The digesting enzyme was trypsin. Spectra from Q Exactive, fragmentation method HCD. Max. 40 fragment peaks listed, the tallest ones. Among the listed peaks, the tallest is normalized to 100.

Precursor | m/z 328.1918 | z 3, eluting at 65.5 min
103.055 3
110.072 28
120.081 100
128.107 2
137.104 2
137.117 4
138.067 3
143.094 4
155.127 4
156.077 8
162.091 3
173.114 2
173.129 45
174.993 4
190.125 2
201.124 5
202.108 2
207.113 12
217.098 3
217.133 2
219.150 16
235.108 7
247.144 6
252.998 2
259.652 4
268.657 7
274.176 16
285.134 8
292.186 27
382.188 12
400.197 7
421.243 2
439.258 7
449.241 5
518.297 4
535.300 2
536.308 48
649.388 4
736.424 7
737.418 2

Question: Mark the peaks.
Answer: 155.127 y1 +K(+8), 292.186 y2 +H, 439.258 y3 +F, 536.308 y4 +P, 268.657 y4²⁺, 649.388 y5 +I, 217.133 y5³⁺, 736.424 y6 +S, 247.144 b2 +VF, 137.117 y1-H2O, 274.176 y2-H2O, 421.243 y3-H2O, 518.297 y4-H2O, 219.150 a2, 173.129 internal SI-CO, 201.124 internal SI, 207.113 internal FS-CO, 217.098 internal FS-H2O, 235.108 internal FS, 285.134 internal FH, 382.188 internal PFH, 110.072 H immonium, 120.081 F immonium

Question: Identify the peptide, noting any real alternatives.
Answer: VFSIPFHK(+8)
Confidence in the match: 0.99
Alternative assignments: none